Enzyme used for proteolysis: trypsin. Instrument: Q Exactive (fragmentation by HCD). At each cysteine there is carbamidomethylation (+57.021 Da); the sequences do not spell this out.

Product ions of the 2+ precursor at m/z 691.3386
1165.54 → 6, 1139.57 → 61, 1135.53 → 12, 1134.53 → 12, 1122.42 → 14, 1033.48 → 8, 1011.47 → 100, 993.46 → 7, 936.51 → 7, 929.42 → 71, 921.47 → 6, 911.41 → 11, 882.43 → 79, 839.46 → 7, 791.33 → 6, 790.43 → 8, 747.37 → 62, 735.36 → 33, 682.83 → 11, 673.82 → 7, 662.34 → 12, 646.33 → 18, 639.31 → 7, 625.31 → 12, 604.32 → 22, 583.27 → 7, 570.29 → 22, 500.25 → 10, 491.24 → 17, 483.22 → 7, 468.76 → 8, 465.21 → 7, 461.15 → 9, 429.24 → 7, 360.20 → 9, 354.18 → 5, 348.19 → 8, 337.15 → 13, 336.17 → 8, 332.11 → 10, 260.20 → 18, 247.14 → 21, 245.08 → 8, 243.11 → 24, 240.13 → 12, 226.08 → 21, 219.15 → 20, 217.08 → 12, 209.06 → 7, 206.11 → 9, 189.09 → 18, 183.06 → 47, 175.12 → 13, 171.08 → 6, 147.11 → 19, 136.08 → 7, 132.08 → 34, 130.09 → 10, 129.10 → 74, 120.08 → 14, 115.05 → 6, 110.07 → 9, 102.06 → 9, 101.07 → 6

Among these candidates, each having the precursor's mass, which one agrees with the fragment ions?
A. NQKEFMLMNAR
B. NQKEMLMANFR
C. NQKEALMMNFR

Answer: A

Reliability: 99%
What each peak is: 175.12 y1, 360.20 y3, 491.24 y4, 604.32 y5, 735.36 y6, 882.43 y7, 1011.47 y8, 1139.57 y9, 570.29 y9++, 243.11 b2, 500.25 b4, 993.46 y8-H2O, 625.31 y10-H2O++, 226.08 b2-NH3, 354.18 b3-NH3, 483.22 b4-NH3, 682.83 precursor-NH3++, 101.07 immonium Q, 102.06 immonium E, 120.08 immonium F